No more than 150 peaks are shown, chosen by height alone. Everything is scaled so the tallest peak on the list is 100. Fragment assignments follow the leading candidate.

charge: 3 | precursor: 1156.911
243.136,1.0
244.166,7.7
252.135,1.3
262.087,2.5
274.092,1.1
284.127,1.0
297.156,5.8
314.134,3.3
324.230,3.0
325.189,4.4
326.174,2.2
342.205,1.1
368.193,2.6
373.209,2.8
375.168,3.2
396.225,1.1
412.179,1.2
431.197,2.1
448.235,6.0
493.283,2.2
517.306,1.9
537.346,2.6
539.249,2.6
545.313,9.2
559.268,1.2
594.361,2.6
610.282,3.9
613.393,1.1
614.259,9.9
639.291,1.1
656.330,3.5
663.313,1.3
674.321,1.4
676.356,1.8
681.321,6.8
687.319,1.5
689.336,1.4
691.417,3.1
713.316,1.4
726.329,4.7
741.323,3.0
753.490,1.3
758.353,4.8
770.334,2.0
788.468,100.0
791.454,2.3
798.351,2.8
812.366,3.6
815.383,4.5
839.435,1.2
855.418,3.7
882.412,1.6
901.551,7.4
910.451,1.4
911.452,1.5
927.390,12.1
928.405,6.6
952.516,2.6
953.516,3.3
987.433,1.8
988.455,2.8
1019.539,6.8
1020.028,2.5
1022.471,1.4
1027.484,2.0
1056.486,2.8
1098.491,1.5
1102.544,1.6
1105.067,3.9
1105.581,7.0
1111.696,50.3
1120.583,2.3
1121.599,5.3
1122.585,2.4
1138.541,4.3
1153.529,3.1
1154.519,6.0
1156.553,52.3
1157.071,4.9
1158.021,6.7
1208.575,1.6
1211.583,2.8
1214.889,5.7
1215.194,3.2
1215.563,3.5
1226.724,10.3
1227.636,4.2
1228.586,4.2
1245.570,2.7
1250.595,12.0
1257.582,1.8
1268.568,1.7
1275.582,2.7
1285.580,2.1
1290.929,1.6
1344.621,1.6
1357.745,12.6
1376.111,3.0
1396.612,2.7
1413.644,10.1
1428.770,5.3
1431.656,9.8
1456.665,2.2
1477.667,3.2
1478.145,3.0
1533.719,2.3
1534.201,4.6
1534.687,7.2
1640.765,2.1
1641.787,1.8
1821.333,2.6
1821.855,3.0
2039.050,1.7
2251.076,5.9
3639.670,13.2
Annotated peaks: {"244.166": "y_2 +PK", "537.346": "y_5 +PPV", "594.361": "y_6 +G", "691.417": "y_7 +P", "788.468": "y_8 +P", "901.551": "y_9 +L", "1111.696": "y_11 +PI", "1226.724": "y_12 +D", "1357.745": "y_13 +M", "1428.770": "y_14 +A", "1019.539": "y_20++", "687.319": "b_6", "758.353": "b_7 +A", "815.383": "b_8 +G", "1098.491": "b_11 +PGE", "1245.570": "b_12 +F", "1431.656": "b_14 +SV", "741.323": "b_7-NH3", "798.351": "b_8-NH3", "1413.644": "b_14-H2O", "252.135": "PPG internal", "284.127": "PGE internal", "297.156": "PQA internal", "314.134": "PTD internal", "324.230": "PIL internal", "326.174": "DPI internal", "368.193": "PQAA internal", "539.249": "PTDPQ internal", "545.313": "PPGPPV internal", "610.282": "PTDPQA internal", "614.259": "PQAAMD internal"}
Peptide: VC[+57.0215]AENLAGPGEFSVPTDPQAAMDPILPPGPPVPK, 90%
Modified residues: carbamidomethylation on C2
Calculated monoisotopic mass: 3467.7105 Da
Share of listed intensity explained: 48%
Protein's organism: Danio rerio
Observed mass: 3467.711 Da

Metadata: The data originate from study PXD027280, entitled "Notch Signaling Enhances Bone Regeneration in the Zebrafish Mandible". The biological material was derived from Danio rerio. Sample conditions: material: regenerating mandible tissue. Proteins were proteolysed with trypsin. Spectrometer: Q Exactive HF. The software merged each recognised isotope cluster into one peak at charge 1.